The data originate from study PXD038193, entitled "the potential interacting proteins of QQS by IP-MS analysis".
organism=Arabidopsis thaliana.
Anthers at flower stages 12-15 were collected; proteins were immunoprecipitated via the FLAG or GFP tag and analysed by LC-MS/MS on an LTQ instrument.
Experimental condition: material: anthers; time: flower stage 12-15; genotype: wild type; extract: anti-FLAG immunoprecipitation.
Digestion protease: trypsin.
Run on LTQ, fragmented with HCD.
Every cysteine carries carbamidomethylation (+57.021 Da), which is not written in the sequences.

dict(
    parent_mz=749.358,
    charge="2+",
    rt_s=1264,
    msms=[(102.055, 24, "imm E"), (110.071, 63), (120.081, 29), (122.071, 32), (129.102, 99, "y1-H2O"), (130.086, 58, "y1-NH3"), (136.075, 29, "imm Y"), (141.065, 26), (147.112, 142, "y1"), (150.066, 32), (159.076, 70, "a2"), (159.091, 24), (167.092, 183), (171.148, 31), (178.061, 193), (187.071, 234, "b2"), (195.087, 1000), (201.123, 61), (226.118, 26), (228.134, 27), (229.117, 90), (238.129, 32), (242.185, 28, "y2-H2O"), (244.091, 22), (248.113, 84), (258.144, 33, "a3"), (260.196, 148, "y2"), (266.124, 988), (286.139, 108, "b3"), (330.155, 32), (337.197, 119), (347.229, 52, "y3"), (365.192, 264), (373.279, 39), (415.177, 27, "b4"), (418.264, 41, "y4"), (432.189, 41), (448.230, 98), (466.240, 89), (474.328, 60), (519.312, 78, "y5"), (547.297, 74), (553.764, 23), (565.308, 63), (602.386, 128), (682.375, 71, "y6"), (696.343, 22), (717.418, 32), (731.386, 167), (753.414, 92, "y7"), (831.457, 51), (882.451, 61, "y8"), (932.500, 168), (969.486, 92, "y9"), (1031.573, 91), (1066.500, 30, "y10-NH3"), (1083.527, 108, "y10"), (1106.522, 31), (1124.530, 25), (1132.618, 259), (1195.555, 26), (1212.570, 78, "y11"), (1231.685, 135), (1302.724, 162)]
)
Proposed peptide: GEVENSEAYTASLK
Estimated probability: 0.99
Matched intensity: 25% | Bonds covered: 12 of 13 | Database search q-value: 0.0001
Apparently also in the isolation window: GHAVTVTNDGATILK (2+, m/z 748.91): b2 195.087, b3 266.124, b4 365.192, y3 373.279, b5 466.240, y4 474.328, b6 565.308, y6 602.386, y8 831.457, y9 932.500, y10 1031.573, b12 1124.530, y11 1132.618, y12 1231.685, y13 1302.724